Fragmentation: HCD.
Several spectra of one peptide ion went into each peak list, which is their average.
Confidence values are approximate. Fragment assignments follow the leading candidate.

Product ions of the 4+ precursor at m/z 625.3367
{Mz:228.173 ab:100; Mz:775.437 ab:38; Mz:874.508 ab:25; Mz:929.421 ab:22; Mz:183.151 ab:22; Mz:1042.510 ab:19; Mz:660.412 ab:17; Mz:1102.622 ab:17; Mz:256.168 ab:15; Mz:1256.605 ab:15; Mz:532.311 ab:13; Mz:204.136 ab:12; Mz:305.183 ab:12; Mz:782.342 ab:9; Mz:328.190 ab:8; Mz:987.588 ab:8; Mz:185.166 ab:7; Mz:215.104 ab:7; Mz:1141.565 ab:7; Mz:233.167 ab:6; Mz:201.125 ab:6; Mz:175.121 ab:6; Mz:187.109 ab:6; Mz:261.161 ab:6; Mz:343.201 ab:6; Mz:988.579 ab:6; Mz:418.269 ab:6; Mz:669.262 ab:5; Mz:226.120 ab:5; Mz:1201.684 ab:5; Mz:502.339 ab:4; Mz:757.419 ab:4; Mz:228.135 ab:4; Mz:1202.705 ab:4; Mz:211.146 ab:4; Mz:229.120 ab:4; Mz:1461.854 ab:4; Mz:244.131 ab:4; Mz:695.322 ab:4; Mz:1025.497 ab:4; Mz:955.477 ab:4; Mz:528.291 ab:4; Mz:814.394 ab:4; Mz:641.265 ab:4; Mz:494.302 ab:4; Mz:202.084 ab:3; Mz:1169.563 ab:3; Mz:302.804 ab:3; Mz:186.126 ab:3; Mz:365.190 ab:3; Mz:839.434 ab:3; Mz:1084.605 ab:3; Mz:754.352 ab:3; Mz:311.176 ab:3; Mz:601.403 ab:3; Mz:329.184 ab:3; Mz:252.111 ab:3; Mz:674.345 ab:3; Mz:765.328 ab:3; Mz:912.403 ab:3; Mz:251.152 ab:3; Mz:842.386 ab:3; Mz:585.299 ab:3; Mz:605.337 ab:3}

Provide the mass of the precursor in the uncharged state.
2497.318 Da, which is the difference m/z − 1.00728 multiplied by 4.

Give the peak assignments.
  186.126 y2-H2O
  187.109 y2-NH3
  201.125 y4-NH3^2+
  202.084 internal SGG
  204.136 y2
  215.104 internal VD
  228.135 internal NL
  228.173 a2
  229.120 internal DL
  233.167 internal LF-CO
  244.131 internal DK
  251.152 internal HL
  252.111 internal NH
  256.168 b2
  261.161 internal LF
  305.183 y3
  311.176 internal NLT-H2O
  328.190 internal LVD
  329.184 internal NLT
  343.201 b3
  418.269 y4
  494.302 y9^2+
  532.311 y5
  660.412 y6
  757.419 y7-H2O
  775.437 y7
  874.508 y8
  987.588 y9
  988.579 y9 M+1
  1084.605 y10-H2O
  1102.622 y10
  1201.684 y11
  1202.705 y11 M+1
  1461.854 y13

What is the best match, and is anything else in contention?
[+57.0215]-VVSGGTDNHLFLVDLVDKNLTGK (secure, 98%)

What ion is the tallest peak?
The peak at m/z 228.173 comes from a2, that is, the first 2 residues (VV), charge 1+, minus CO.

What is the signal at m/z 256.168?
m/z 256.168: b2, the first 2 residues (VV), charge 1+.

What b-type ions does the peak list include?
b2 and b3.